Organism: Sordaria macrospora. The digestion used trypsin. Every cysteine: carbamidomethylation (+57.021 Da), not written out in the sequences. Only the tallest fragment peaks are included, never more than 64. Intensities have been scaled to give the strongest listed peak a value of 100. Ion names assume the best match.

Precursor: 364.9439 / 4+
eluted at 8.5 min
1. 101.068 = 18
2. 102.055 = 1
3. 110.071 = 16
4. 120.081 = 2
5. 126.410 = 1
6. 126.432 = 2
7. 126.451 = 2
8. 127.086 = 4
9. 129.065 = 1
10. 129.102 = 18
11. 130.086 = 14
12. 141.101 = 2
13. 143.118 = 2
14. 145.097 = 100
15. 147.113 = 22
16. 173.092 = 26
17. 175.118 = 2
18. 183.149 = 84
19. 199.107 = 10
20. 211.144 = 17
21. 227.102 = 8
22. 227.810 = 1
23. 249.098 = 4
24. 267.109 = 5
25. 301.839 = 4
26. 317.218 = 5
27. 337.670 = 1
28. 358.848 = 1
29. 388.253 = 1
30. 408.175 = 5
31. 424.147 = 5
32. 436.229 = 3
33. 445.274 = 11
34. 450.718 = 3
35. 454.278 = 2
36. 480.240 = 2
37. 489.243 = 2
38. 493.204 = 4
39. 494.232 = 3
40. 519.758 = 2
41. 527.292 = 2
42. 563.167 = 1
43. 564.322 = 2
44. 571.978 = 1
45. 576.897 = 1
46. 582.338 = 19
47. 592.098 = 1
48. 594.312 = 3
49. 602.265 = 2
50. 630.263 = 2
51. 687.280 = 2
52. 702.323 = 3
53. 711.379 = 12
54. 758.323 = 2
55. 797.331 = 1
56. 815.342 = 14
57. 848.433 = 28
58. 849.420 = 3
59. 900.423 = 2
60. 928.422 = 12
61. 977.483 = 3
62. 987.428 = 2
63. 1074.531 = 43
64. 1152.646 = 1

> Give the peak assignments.
a2 at 145.10, internal-PL-CO at 183.15, y10 at 1074.53, y8 at 848.43, b2 at 173.09, y1 at 147.11, y6 at 582.34, y1-H2O at 129.10, internal-PL at 211.14, imm(H) at 110.07, y1-NH3 at 130.09, y7 at 711.38, y5 at 445.27, internal-PE-CO at 199.11, internal-PE at 227.10, y3 at 317.22, internal-EH at 267.11, internal-EH-H2O at 249.10, internal-PEHE at 493.20, y9 at 977.48, y11++ at 594.31, internal-PEHEHG at 687.28, y9++ at 489.24, internal-PEHEH at 630.26, y9-H2O++ at 480.24, imm(E) at 102.06, y10+++ at 358.85, internal-GA at 129.07, y4 at 388.25

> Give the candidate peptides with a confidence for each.
1. TAPLPEHEHGAGIK (prob. 0.99)

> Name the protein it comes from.
Uncharacterized protein (SMACR_01240, A0A8S8ZG55), residues 91 to 104.

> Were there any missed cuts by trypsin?
Zero missed sites.

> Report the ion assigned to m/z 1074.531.
That's y10 at m/z 1074.531, in other words the last 10 residues (PEHEHGAGIK), charge 1+.

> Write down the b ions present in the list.
b2.